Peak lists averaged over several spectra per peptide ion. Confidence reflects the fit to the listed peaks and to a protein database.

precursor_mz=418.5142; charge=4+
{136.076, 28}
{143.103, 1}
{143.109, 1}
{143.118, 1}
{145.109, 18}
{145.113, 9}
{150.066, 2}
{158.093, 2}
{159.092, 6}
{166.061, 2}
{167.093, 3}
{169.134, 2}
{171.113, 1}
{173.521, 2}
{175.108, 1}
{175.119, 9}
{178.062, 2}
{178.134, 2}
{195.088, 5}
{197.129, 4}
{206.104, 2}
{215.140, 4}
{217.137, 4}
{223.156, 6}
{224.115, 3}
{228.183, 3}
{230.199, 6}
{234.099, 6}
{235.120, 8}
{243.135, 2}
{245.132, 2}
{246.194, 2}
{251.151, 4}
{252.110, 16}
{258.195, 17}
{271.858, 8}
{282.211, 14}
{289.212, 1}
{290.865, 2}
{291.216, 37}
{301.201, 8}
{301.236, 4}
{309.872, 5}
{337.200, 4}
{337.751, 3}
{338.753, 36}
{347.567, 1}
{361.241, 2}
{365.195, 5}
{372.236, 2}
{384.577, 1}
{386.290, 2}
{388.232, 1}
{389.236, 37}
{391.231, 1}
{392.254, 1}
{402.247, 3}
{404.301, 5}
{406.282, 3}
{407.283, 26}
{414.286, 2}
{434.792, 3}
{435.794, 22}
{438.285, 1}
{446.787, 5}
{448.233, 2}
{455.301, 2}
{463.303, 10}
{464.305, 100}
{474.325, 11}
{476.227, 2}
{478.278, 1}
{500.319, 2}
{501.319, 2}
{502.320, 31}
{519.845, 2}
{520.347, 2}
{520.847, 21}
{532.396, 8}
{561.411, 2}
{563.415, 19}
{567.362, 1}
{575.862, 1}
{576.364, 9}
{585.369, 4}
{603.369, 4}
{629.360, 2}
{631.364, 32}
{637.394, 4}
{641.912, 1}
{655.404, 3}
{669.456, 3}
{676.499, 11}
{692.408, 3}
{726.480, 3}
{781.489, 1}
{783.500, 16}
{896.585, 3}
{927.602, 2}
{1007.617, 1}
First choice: [iTRAQ4plex]-IMIEIGGHIK[iTRAQ4plex]K[iTRAQ4plex] (prob. 99%)
Modifications: an iTRAQ 4-plex tag on the N-terminus, an iTRAQ 4-plex tag on K10 and an iTRAQ 4-plex tag on K11
Intensity explained: 70%
Bond coverage: 10 of 10
Order not fixed by the main ion series: none
Peak assignments: 143.118 [int. IG-CO]; 145.109 [tag ion]; 167.093 [int. GH-CO]; 171.113 [int. IG]; 195.088 [int. GH]; 215.140 [int. IE-CO]; 217.137 [int. MI-CO]; 223.156 [int. HI-CO]; 230.199 [a1]; 243.135 [int. IE]; 245.132 [int. MI]; 251.151 [int. HI]; 252.110 [int. GGH]; 258.195 [b1]; 271.858 [y4^3+]; 282.211 [y2^2+]; 290.865 [y5^3+]; 291.216 [y1]; 309.872 [y6^3+]; 338.753 [y3^2+]; 347.567 [y7^3+]; 361.241 [a2]; 365.195 [int. IGGH]; 386.290 [int. IK[iTRAQ4plex]]; 389.236 [b2]; 407.283 [y4^2+]; 435.794 [y5^2+]; 464.305 [y6^2+]; 474.325 [a3]; 502.320 [b3]; 520.847 [y7^2+]; 563.415 [y2]; 576.364 [y8-H2O^2+]; 585.369 [y8^2+]; 603.369 [a4]; 631.364 [b4]; 641.912 [y9^2+]; 676.499 [y3]; 927.602 [y6]

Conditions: This one is from Plasmodium falciparum. MS/MS fragmentation: HCD.